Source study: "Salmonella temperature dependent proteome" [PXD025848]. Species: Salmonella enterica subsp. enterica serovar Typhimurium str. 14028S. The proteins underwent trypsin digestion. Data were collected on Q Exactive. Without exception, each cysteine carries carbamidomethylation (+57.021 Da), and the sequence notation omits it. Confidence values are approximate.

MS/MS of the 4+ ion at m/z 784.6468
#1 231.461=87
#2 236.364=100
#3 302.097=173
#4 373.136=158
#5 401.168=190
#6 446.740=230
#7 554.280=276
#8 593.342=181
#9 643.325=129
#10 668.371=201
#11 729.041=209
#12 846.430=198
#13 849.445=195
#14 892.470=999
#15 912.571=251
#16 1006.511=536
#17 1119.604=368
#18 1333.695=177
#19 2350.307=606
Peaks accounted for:
* 892.470 = y9
* 1006.511 = y10
* 1119.604 = y11
* 554.280 = y6
* 446.740 = y9^2
* 401.168 = b4
* 302.097 = internal ADD
* 373.136 = internal ADDA
ID: VADDAPLMERVEYALQSQINPQLAGHGGR (confidence 0.60); anything else (confidence 0.40)
Observed mass: 3134.558 Da